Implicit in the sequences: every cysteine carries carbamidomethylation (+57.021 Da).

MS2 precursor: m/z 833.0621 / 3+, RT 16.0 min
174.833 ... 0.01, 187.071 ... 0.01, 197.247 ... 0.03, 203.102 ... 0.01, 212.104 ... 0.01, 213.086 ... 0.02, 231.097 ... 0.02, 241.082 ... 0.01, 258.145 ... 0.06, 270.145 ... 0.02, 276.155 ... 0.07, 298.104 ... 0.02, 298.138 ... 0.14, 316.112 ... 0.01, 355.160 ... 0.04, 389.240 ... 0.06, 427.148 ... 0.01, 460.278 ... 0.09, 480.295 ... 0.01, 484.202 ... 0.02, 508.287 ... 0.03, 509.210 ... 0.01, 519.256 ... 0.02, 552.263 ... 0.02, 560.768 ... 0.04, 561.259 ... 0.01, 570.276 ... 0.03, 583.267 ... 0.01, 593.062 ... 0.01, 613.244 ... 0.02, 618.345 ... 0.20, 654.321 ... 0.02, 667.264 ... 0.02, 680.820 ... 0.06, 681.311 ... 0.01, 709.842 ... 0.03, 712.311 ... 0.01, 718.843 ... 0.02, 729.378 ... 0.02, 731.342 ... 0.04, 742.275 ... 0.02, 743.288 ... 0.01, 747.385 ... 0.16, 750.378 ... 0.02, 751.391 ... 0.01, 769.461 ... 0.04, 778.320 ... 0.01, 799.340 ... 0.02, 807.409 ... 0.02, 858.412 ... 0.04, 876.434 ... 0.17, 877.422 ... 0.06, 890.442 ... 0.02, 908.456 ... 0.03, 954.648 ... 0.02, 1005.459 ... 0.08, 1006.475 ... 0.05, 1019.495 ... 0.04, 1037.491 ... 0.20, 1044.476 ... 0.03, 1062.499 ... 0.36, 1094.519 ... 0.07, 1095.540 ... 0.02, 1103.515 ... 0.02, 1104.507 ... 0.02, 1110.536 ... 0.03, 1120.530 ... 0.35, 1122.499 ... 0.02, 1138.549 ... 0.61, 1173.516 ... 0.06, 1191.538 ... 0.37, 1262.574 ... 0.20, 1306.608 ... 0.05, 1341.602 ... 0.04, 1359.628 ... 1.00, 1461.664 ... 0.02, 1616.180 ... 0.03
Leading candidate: LKEHGANGTETPAEGEEEGTALEK 0.99
Theoretical neutral mass: 2496.1616 Da
Error: +1.1 ppm
Protein match: dynamin GTPase (SMACR_08468, A0A8S8ZH50)
Protein positions: 549-572
Stretches of unproven order: L1-H4, G5-G8, G15-E16, G19-T20, E23-K24
Interpreted peaks:
- int EG, 187.071
- int TE-28, 203.102
- int TE-18, 213.086
- int TE, 231.097
- y2-18, 258.145
- int TPA, 270.145
- y2, 276.155
- int EGE-18, 298.104
- int PAE, 298.138
- int EGE, 316.112
- int PAEG, 355.160
- y3, 389.240
- y4, 460.278
- a4, 480.295
- int PAEGE, 484.202
- b4, 508.287
- b10^2, 519.256
- b11-18^2, 560.768
- b11-17^2, 561.259
- int PAEGEE, 613.244
- y6, 618.345
- y7-18, 729.378
- y7, 747.385
- b8, 807.409
- y8-18, 858.412
- y8, 876.434
- b9-18, 890.442
- b9, 908.456
- b10-18, 1019.495
- b10, 1037.491
- y10-18, 1044.476
- y10, 1062.499
- b11-18, 1120.530
- b11, 1138.549
- y11-18, 1173.516
- y11, 1191.538
- y12, 1262.574
- y13-18, 1341.602
- y13, 1359.628

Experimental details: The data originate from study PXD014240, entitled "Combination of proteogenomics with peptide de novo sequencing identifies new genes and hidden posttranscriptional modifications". organism=Sordaria macrospora. Sample details: strain: R19027 (wild type); genotype: wild type; genome: PRJNA391581; material: mycelium; time: 7 days; medium: BMM liquid medium; method: trypsin digestion, pH 8. The digest was prepared with trypsin.